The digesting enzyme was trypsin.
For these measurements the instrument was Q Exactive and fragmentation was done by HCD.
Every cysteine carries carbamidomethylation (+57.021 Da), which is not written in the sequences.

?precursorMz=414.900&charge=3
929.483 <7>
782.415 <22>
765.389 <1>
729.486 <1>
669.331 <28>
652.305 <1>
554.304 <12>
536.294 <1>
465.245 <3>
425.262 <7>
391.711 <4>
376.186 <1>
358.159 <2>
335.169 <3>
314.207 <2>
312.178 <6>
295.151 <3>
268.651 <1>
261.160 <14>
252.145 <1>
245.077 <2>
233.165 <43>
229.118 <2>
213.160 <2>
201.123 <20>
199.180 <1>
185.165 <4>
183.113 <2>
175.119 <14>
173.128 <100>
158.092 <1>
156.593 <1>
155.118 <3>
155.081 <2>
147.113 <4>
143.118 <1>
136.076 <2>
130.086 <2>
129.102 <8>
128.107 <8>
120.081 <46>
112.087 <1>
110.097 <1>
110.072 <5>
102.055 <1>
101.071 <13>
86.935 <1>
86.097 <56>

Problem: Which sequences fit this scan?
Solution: TVLFIDEIHR [0.99]

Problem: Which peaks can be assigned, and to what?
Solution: [(86.097, "imm. L/I"), (102.055, "imm. E"), (110.072, "imm. H"), (112.087, "imm. R-NH3"), (120.081, "imm. F"), (156.593, "y2(2+)"), (158.092, "y1-NH3"), (173.128, "a2"), (175.119, "y1"), (183.113, "b2-H2O"), (185.165, "int(VL-CO)"), (201.123, "b2"), (213.160, "int(VL)"), (229.118, "int(ID)"), (233.165, "int(LF-CO)"), (245.077, "int(DE)"), (261.160, "int(LF)"), (268.651, "y4-H2O(2+)"), (295.151, "y2-NH3"), (312.178, "y2"), (314.207, "b3"), (335.169, "y5(2+)"), (358.159, "int(IDE)"), (376.186, "int(FID)"), (391.711, "y6(2+)"), (425.262, "y3"), (465.245, "y7(2+)"), (536.294, "y4-H2O"), (554.304, "y4"), (652.305, "y5-NH3"), (669.331, "y5"), (765.389, "y6-NH3"), (782.415, "y6"), (929.483, "y7")]

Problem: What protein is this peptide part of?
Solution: Replication-associated recombination protein A (Cthe_0617, A3DD23, Acetivibrio thermocellus), residues 101 to 110.

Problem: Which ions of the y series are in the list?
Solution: y1, y2, y3, y4, y5, y6 and y7.

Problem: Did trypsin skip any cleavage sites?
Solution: No missed sites.

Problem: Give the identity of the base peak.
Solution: The signal at m/z 173.128 is annotated a2: the first 2 residues (TV), charge 1+, minus CO.